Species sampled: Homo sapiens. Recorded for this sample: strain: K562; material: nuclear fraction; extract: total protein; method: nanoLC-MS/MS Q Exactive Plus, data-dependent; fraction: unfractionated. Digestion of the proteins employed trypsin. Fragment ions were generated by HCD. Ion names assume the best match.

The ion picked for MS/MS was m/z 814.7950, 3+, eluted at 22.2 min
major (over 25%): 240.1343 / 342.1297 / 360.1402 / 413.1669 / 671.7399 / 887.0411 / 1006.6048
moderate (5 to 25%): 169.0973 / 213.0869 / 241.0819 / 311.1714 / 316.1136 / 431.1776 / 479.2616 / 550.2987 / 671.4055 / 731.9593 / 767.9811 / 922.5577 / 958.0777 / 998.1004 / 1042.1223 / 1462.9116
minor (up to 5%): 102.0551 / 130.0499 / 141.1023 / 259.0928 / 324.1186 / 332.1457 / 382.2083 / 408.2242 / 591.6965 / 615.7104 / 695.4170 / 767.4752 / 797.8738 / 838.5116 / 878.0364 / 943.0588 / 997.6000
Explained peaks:
y14	1462.91
y14++	731.96
y15++ +A	767.48
y17++ +AA	838.51
y18++ +P	887.04
y19++ +A	922.56
y20++ +A	958.08
y21++ +P	1006.60
y22++ +A	1042.12
b1 +[Acetyl]-S	130.05
b2 +E	259.09
b3 +T	360.14
b4 +A	431.18
y18-H2O++	878.04
y21-H2O++	997.60
y21-NH3++	998.10
b2-H2O	241.08
b3-H2O	342.13
b4-H2O	413.17
a1	102.06
a3	332.15
internal AP-CO	141.10
internal AP	169.10
internal APA	240.13
internal APAA	311.17
internal PAAPA	408.22
internal PAAPAA	479.26
y15++ isotope	767.98
Peptide: [Acetyl]-SETAPAAPAAAPPAEKAPVKKKAAK
Match confidence: strong, 90%
Competing matches: -
Mods: acetylation on the N-terminus; Precursor mass error: -0.4 ppm; Bonds covered: 10 of 24